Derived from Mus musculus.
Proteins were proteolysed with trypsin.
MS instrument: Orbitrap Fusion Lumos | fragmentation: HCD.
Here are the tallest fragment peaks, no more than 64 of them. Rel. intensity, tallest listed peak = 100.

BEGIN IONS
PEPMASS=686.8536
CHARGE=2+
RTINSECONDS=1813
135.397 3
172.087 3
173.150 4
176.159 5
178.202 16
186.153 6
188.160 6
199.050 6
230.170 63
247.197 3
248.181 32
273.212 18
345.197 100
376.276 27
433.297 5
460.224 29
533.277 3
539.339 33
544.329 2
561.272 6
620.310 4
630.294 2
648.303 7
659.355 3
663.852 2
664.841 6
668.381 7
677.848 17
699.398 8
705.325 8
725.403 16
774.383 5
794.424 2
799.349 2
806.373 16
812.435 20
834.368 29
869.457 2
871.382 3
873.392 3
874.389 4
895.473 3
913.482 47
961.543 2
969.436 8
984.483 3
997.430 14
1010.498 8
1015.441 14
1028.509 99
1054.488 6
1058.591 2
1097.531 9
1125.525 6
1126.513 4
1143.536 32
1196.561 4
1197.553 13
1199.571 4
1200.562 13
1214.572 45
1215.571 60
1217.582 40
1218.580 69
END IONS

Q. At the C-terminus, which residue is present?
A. Lysine, K.

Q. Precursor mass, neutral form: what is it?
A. (m/z − 1.00728) × 2 = 1371.693 Da.

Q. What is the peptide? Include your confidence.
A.
1. [+229.1629]-N[+0.9840]DTSGEYK[+229.1629], very strong

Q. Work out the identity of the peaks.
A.
376.276: y1 +K[+229.1629]
539.339: y2 +Y
668.381: y3 +E
725.403: y4 +G
812.435: y5 +S
913.482: y6 +T
1028.509: y7 +D
345.197: b1 +[+229.1629]-N[+0.9840]
460.224: b2 +D
561.272: b3 +T
648.303: b4 +S
705.325: b5 +G
834.368: b6 +E
997.430: b7 +Y
794.424: y5-H2O
895.473: y6-H2O
1010.498: y7-H2O
630.294: b4-H2O
533.277: a3
620.310: a4
806.373: a6
969.436: a7
677.848: precursor-H2O++
230.170: tag ion

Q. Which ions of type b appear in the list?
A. b1, b2, b3, b4, b5, b6 and b7.

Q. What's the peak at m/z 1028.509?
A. m/z 1028.509 corresponds to y7, i.e. the last 7 residues (DTSGEYK), charge 1+.

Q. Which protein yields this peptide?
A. Annexin A6 (Anxa6, P14824), residues 307 to 314; the same sequence is also encoded elsewhere (other genes: 1).

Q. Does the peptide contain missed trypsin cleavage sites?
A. None were missed.